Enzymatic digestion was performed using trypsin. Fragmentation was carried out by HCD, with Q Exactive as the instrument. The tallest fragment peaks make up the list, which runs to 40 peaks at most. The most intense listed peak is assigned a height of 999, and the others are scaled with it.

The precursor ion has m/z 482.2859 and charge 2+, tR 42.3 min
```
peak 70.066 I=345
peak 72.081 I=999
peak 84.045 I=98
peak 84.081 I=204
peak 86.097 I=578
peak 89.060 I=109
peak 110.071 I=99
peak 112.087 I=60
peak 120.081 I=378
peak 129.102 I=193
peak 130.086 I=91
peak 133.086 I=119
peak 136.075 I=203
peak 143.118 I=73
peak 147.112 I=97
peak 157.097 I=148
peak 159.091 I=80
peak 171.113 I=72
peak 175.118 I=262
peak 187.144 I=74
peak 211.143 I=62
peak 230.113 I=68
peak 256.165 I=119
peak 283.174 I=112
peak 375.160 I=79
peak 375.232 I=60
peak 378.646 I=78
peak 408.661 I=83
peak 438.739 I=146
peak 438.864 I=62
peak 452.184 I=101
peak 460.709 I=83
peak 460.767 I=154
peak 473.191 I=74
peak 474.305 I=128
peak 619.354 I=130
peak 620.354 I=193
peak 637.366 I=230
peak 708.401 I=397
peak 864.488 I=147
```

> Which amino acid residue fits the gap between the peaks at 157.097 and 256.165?
The gap equals 99.068 and corresponds to valine (V), which has a residue mass of 99.068.

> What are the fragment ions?
V immonium 72.081
L/I immonium 86.097
R-NH3 immonium 112.087
a2 129.102
Y immonium 136.075
VA-CO internal 143.118
b2 157.097
VA internal 171.113
y1 175.118
b3 256.165
y3 375.232
y4 474.305
y5-H2O 619.354
y5 637.366
y6 708.401
y8 864.488

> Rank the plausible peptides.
{"VGVAYVSIR": "99%"}